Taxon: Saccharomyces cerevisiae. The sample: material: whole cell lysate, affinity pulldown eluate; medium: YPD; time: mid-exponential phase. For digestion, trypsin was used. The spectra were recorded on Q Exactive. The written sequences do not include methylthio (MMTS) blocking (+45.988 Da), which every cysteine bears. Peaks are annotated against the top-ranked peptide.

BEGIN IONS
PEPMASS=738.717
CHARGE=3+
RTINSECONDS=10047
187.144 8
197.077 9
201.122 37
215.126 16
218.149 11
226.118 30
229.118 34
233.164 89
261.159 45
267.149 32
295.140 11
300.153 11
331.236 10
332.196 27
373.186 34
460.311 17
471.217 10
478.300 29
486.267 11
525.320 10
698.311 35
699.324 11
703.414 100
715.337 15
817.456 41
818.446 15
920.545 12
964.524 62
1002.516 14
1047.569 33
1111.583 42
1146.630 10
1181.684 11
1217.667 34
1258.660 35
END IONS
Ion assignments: 201.122 -> a2, 218.149 -> y2, 226.118 -> internal PQ, 229.118 -> b2, 233.164 -> internal FI-CO, 261.159 -> internal FI, 300.153 -> b3, 331.236 -> y3, 332.196 -> internal FLA, 373.186 -> internal PQF, 471.217 -> b5, 478.300 -> y4, 486.267 -> internal PFIQ, 698.311 -> b7-NH3, 703.414 -> y6, 715.337 -> b7, 817.456 -> y7, 964.524 -> y8, 1111.583 -> y9, 1258.660 -> y10
Possible peptides:
1. VEANGPFIQFFFNPQFLAK (prob. 99%)
PTMs: none
Elemental formula: C109H152N24O26
Monoisotopic mass: 2213.1310 Da
Bonds covered: 12 of 18
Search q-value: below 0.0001
Protein match: Arginine--tRNA ligase, cytoplasmic (YDR341C, Q05506)
Residues: 103-121
Precursor neutral mass: 2213.129 Da
Stretches of unproven order: V1-E2, N4-G5, P6-F7, I8-Q9, P14-Q15, A18-K19